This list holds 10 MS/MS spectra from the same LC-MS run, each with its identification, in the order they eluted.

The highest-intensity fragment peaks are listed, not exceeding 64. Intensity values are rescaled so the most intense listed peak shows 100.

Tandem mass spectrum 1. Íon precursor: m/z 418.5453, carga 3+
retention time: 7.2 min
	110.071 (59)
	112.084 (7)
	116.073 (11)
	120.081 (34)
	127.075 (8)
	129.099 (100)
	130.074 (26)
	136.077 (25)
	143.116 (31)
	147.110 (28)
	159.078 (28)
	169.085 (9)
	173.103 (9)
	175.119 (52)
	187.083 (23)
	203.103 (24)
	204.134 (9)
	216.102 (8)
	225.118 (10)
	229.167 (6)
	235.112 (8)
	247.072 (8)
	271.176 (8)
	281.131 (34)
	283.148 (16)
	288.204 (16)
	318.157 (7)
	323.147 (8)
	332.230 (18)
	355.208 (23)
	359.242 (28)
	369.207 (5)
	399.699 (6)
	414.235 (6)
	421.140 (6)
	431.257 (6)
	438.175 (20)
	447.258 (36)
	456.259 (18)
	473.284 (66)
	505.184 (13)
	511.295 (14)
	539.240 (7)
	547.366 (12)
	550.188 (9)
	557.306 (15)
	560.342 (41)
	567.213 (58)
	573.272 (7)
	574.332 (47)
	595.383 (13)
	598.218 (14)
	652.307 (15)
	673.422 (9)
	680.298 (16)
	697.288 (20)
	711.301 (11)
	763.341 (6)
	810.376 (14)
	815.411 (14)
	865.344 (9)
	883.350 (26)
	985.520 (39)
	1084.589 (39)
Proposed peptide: ANHDEITNAIR (confidence 99%)
Error: -1.5 ppm
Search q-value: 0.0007
Peaks accounted for:
immonium H: 110.07
y1: 175.12
y2-17: 271.18
y2: 288.20
b3: 323.15
y3: 359.24
b4: 438.18
y4-17: 456.26
y4: 473.28
b5-17: 550.19
y5-17: 557.31
b5: 567.21
y5: 574.33
a6: 652.31
b6: 680.30
b7-18: 763.34

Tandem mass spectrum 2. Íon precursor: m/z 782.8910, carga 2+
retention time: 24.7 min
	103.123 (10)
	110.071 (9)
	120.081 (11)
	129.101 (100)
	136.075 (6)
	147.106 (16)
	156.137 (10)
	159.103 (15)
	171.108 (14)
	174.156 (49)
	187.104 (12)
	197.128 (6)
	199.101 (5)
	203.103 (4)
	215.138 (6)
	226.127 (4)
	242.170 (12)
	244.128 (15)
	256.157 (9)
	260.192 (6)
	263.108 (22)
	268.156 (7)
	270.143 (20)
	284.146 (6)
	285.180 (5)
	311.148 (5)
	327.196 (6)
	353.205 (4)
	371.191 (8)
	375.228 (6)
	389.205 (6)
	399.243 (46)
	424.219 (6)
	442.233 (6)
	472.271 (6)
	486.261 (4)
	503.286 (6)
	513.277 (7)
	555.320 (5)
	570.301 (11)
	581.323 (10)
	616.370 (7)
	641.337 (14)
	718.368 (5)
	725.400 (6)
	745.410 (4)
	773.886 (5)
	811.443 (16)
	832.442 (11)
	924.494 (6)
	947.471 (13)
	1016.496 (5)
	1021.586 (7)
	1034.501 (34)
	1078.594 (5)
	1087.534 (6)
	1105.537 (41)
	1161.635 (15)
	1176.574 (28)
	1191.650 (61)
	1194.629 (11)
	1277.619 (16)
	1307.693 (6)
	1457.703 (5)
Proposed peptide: SSLTAASDSELQDIK (confidence 99%)
Error: +3.0 ppm
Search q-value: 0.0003
Peaks accounted for:
y1-18: 129.10
int(TAA): 244.13
b3-18: 270.14
b4-18: 371.19
y3: 375.23
b4: 389.21
b5-18: 442.23
y4-17: 486.26
y4: 503.29
y5: 616.37
y6: 745.41
p-18(2+): 773.89
y7: 832.44
y8: 947.47
y9-18: 1016.50
y9: 1034.50
y10-18: 1087.53
y10: 1105.54
y11: 1176.57
y12: 1277.62

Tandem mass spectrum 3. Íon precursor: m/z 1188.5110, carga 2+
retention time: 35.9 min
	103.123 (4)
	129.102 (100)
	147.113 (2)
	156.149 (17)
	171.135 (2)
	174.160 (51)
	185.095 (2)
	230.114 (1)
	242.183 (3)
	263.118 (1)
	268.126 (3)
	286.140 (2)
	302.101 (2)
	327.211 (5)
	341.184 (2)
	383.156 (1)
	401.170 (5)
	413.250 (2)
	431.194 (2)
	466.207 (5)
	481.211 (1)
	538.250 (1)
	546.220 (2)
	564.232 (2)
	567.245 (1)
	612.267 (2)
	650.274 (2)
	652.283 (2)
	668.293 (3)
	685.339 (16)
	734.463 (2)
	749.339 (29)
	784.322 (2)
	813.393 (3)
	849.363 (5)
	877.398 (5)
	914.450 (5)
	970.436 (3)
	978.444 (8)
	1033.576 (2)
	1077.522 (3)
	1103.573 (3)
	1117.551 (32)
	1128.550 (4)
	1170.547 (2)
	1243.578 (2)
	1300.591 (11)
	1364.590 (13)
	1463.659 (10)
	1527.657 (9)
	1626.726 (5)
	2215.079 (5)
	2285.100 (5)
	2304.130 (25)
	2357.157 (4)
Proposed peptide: VGEDPSTYYGDDVTQPWGSM(ox)R (confidence 99%)
Error: +2.6 ppm
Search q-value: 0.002
Peaks accounted for:
a2: 129.10
int(TQ): 230.11
b3-18: 268.13
b3: 286.14
int(GED): 302.10
b4-18: 383.16
b4: 401.17
y4: 466.21
b6-18: 567.25
int(PSTYY): 612.27
y5: 652.28
b7-18: 668.29
y6-64: 685.34
y6: 749.34
b8: 849.36
y7: 877.40
y8-64: 914.45
y8: 978.44
y9: 1077.52
y10-64: 1128.55
y11-64: 1243.58
y12-64: 1300.59
y12: 1364.59
y13-64: 1463.66
y13: 1527.66
y14-64: 1626.73

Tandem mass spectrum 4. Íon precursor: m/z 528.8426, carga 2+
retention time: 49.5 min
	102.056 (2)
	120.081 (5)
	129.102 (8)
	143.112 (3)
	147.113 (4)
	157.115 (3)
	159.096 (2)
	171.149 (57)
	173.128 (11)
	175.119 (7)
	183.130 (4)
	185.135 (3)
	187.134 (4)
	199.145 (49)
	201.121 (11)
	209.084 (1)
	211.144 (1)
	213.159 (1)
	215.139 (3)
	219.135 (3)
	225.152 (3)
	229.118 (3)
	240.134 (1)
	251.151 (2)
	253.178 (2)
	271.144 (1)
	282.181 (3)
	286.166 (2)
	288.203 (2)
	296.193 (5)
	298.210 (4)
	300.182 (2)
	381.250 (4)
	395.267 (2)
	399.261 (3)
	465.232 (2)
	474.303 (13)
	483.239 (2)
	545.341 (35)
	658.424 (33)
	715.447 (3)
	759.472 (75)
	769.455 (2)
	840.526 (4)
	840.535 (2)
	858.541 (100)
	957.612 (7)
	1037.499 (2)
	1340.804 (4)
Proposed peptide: VVVTLASVLR (confidence 99%)
Error: +0.3 ppm
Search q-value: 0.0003
Peaks accounted for:
a2: 171.15
y1: 175.12
b2: 199.15
int(VL): 213.16
int(TL): 215.14
y2: 288.20
b3: 298.21
b4-18: 381.25
b4: 399.26
y4: 474.30
y5: 545.34
y6: 658.42
y7: 759.47
y8-18: 840.53
y8: 858.54
y9: 957.61

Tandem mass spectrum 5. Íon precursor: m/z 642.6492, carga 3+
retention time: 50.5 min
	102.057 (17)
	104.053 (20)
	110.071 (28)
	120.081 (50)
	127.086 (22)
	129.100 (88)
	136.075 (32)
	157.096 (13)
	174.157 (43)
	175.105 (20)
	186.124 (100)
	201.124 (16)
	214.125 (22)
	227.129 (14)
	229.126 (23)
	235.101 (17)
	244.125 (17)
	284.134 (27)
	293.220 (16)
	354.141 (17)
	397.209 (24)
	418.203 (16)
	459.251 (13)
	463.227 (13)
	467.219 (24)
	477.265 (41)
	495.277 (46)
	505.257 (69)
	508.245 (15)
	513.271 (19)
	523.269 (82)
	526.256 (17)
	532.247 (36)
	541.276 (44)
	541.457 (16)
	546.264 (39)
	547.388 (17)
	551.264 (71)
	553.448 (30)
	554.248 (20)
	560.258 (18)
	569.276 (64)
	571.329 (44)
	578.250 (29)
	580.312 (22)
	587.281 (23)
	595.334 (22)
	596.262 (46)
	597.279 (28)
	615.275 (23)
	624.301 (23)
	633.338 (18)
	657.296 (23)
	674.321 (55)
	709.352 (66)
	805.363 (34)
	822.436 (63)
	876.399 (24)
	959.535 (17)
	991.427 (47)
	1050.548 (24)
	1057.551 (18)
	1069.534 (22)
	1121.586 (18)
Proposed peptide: SEHILEIIDAMQQENR (confidence 99%)
Error: -2.9 ppm
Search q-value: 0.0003
Peaks accounted for:
immonium E: 102.06
immonium M: 104.05
immonium H: 110.07
b3: 354.14
y3: 418.20
y4: 546.26
b5: 580.31
y5-17: 657.30
y5: 674.32
b6: 709.35
y6: 805.36
b7: 822.44
y7: 876.40
y8: 991.43
b9: 1050.55
b10: 1121.59

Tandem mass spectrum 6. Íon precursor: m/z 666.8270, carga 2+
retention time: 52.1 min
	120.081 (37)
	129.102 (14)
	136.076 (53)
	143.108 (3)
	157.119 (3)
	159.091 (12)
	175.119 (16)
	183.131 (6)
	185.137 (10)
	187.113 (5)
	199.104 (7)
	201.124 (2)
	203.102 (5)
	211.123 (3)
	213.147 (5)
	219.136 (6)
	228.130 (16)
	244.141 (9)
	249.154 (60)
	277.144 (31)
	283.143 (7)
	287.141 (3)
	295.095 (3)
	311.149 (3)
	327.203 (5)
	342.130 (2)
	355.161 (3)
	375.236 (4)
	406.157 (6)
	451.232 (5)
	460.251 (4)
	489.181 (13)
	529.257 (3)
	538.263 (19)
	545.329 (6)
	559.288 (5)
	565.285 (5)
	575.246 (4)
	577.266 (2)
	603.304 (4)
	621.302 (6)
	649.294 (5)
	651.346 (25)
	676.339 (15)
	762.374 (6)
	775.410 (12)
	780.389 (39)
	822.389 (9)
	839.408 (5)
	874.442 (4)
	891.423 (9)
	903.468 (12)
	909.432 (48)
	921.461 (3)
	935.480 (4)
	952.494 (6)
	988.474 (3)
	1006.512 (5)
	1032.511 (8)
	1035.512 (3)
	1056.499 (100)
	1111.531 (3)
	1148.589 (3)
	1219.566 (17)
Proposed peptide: LYFEELSFER (confidence 99%)
Error: -0.2 ppm
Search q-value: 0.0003
Peaks accounted for:
immonium F: 120.08
immonium Y: 136.08
y1: 175.12
int(LS): 201.12
y3: 451.23
y4: 538.26
y5: 651.35
y6-18: 762.37
y6: 780.39
y7-18: 891.42
y7: 909.43
y8: 1056.50
y9: 1219.57
Looks chimeric with: FGPEQVWDSIR, charge 2, m/z 667.33; its peaks: y3 375.24, y5 676.34, y6 775.41, y7 903.47, y8 1032.51

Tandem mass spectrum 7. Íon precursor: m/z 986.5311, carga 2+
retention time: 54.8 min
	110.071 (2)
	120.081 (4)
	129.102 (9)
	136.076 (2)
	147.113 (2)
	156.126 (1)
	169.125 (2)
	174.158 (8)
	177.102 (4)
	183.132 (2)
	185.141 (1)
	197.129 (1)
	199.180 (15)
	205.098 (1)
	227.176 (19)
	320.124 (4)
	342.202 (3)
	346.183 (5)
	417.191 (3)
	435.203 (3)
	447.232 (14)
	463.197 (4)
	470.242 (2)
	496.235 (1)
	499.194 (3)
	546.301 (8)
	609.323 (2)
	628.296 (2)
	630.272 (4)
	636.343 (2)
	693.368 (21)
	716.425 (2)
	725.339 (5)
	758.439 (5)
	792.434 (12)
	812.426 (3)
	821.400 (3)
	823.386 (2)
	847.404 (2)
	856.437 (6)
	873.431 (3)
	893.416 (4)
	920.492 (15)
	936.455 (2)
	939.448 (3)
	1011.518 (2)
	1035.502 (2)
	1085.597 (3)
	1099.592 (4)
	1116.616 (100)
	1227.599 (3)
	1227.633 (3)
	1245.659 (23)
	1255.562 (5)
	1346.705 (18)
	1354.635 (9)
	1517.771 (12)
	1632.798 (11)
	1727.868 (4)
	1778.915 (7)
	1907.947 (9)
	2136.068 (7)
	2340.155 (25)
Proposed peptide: ILLDGNTEPVQVFVTGNR (confidence 99%)
Error: +2.6 ppm
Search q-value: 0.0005
Peaks accounted for:
immonium F: 120.08
int(PV): 197.13
a2: 199.18
b2: 227.18
int(LLD): 342.20
y3: 346.18
y4: 447.23
y5: 546.30
b6-17: 609.32
y6: 693.37
y7: 792.43
b8: 856.44
y8: 920.49
y10-17: 1099.59
y10: 1116.62
y11: 1245.66
y12: 1346.71
y14: 1517.77
y15: 1632.80
y16-18: 1727.87

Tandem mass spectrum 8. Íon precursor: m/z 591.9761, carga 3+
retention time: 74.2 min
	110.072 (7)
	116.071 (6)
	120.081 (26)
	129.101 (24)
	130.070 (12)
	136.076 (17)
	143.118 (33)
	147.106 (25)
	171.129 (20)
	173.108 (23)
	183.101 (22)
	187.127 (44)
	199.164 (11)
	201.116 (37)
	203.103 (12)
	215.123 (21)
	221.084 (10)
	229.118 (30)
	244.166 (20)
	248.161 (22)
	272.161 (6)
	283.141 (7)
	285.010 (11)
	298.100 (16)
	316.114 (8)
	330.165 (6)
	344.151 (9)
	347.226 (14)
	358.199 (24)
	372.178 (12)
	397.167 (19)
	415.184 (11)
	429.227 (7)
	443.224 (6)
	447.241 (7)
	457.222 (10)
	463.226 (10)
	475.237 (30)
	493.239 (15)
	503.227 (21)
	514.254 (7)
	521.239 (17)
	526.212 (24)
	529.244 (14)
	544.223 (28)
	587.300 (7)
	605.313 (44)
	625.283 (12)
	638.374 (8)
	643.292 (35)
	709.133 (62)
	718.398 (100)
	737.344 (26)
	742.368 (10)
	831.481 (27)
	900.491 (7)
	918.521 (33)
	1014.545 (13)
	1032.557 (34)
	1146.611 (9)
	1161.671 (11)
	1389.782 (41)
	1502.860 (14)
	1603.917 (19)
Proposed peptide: EADVEVVNSLLEEVTK (confidence 99%)
Error: +1.2 ppm
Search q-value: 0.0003
Peaks accounted for:
y2-17(2+): 116.07
y1-18: 129.10
y2: 248.16
b3-18: 298.10
b3: 316.11
int(EVT): 330.17
y3: 347.23
int(LEE): 372.18
b4-18: 397.17
b4: 415.18
b5-18: 526.21
b5: 544.22
y5-18: 587.30
y5: 605.31
b6-18: 625.28
b6: 643.29
y6: 718.40
b7: 742.37
y7: 831.48
y8: 918.52
y9-18: 1014.55
y9: 1032.56

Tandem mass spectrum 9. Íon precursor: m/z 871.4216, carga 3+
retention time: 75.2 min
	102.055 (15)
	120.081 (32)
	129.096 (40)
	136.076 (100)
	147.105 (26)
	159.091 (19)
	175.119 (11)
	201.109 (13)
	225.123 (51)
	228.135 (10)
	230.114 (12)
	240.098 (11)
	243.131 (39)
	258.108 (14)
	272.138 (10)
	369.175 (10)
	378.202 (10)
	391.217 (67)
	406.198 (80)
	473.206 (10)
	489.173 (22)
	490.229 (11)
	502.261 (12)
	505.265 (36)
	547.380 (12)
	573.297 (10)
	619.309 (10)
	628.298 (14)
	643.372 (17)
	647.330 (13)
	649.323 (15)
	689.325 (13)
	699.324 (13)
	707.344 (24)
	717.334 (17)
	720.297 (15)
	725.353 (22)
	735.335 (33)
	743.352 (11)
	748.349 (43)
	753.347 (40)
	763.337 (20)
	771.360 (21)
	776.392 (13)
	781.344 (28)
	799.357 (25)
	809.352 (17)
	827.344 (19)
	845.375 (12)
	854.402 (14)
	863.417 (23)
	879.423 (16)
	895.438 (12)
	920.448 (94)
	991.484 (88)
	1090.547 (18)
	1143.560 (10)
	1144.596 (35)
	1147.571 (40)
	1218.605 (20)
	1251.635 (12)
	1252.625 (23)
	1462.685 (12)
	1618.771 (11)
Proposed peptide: (ac)-SIYVNEFVGVDEAGVAGSEQQPFK (confidence 99%)
Error: -0.5 ppm
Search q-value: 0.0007
Peaks accounted for:
a1: 102.06
immonium F: 120.08
immonium Y: 136.08
b2-18: 225.12
int(AGV): 228.14
int(EQ-28): 230.11
int(EQ-18): 240.10
b2: 243.13
int(EQ): 258.11
a3: 378.20
b3: 406.20
int(VNEF): 490.23
y4-17: 502.26
b4: 505.27
b5: 619.31
b6: 748.35
y6: 776.39
y7: 863.42
y8: 920.45
y9: 991.48
y10: 1090.55
y11: 1147.57
y12: 1218.61
y14: 1462.69
y16: 1618.77

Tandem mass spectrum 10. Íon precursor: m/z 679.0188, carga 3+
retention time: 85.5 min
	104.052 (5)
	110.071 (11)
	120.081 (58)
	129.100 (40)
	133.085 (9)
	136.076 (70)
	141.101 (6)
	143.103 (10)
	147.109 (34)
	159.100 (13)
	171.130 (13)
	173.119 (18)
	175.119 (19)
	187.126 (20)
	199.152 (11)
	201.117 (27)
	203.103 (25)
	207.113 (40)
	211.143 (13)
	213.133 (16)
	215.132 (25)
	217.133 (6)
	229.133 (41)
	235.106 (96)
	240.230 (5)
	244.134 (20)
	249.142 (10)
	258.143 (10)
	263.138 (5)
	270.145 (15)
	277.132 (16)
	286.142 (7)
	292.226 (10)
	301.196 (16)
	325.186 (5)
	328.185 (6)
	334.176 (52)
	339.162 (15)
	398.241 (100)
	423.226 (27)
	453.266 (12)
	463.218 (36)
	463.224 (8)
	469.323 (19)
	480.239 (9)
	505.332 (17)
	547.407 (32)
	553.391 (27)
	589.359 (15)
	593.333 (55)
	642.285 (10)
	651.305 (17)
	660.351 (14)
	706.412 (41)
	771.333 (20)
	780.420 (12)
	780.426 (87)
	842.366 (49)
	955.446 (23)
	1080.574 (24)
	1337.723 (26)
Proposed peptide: VPANEMEAISSSLLGIFEK (confidence 90%)
Error: +0.1 ppm
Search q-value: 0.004
Peaks accounted for:
immonium M: 104.05
immonium F: 120.08
y1-18: 129.10
y2-18: 258.14
y3: 423.23
y5: 593.33
b6: 642.29
y6: 706.41
b7: 771.33
b8: 842.37
b9: 955.45
y10: 1080.57

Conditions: Protein digestion was performed with trypsin.